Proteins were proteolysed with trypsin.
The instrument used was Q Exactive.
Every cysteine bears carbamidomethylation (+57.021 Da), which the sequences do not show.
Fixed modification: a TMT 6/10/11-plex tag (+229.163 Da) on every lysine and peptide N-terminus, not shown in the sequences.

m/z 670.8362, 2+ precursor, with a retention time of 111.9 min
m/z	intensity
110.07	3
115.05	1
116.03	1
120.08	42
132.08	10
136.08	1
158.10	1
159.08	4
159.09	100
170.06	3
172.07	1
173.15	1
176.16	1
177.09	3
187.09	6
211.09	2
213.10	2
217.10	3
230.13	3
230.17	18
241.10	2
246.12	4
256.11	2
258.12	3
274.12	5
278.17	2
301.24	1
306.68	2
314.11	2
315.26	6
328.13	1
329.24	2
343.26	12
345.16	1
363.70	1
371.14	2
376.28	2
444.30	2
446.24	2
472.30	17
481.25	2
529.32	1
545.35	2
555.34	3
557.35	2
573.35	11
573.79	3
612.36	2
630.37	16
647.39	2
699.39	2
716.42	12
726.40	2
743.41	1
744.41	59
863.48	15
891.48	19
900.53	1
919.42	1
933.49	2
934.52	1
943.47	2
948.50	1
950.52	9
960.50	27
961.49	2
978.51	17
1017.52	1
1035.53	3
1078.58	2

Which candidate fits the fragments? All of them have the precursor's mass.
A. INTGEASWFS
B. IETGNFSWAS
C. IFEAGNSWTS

Answer: B, IETGNFSWAS.

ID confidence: almost certain, 99%
Peaks accounted for:
- immonium W, 159.09
- b5, 744.41
- immonium F, 120.08
- b7-H2O, 960.50
- b6, 891.48
- intact tag, 230.17
- b7, 978.51
- b2, 472.30
- b4, 630.37
- a6, 863.48
- a5, 716.42
- b1, 343.26
- b3, 573.35
- a7, 950.52
- a1, 315.26
- internal-SW, 274.12
- internal-SW-CO, 246.12
- y2-H2O, 159.08
- y2, 177.09
- internal-WA-CO, 230.13
- b3-H2O, 555.34
- internal-WA, 258.12
- a2, 444.30
- a3, 545.35
- internal-SW-H2O, 256.11
- b4-H2O, 612.36
- b5-H2O, 726.40
- b7-NH3, 961.49
- internal-GN, 172.07
- y3-H2O, 345.16